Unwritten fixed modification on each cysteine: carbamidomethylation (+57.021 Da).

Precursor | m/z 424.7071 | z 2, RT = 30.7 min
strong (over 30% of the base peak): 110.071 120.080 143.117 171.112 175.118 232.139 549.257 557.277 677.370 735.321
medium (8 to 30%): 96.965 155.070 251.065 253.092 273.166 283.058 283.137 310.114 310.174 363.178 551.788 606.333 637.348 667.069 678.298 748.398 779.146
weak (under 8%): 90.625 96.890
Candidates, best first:
  IGEWMGR	99%
Modifications: none | Chemical formula: C37H57N11O10S | Monoisotopic mass: 847.4011 Da | Precursor error: -1.7 ppm | Cleavages seen: 6 of 6 | Order taken from the database: none
Interpreted peaks: 143.117 [a2], 171.112 [b2], 175.118 [y1], 232.139 [y2], 363.178 [y3], 549.257 [y4], 678.298 [y5], 735.321 [y6]

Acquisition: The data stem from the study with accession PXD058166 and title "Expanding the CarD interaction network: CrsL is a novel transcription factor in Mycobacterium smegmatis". This sample is of Mycolicibacterium smegmatis origin. The sample: material: cells; genotype: CarD-FLAG; treatment: anhydrotetracycline induction; dose: 1 ng/mL anhydrotetracycline; time: exponential phase (6 h); medium: Middlebrook 7H9 with 0.2% glycerol and 0.05% Tween 80; extract: anti-FLAG immunoprecipitation eluate. Proteolysis was carried out with trypsin. Which instrument and fragmentation? Orbitrap Fusion Lumos and HCD.